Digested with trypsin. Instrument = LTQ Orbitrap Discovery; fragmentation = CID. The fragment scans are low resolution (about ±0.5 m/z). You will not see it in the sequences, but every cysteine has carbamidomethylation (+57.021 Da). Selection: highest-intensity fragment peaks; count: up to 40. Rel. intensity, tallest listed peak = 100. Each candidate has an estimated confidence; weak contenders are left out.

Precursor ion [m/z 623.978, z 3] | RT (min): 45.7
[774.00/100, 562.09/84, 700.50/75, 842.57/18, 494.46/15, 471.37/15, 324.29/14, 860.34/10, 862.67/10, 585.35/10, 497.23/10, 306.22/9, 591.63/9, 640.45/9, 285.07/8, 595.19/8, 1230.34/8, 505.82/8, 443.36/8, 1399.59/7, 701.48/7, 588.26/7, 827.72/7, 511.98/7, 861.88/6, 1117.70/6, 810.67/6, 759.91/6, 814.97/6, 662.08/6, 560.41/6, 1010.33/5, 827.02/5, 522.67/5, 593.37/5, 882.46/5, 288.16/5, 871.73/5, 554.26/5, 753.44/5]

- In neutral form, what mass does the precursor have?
  1868.912 Da, the result of (m/z minus 1.00728) times 3.

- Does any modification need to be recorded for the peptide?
  No modification to report.

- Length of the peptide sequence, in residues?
  15 residues long.

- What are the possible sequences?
  GEHFPYEQEIKFFAK (99%)

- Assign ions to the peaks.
  285.07 [b5++] | 306.22 [b3-H2O] | 324.29 [b3] | 471.37 [b4] | 494.46 [b8++ or y4-H2O] | 505.82 [y8++] | 562.09 [y13+++] | 640.45 [y5] | 700.50 [y11++] | 774.00 [y12++] | 827.02 [b13++] | 842.57 [y13++] | 860.34 [b7] | 862.67 [b14++] | 882.46 [y7] | 1230.34 [b10] | 1399.59 [y11]

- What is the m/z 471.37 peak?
  m/z 471.37 = b4; the first 4 residues (GEHF), charge 1+.

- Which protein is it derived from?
  Ryanodine receptor 2 (Ryr2, E9Q401), residues 2950 to 2964.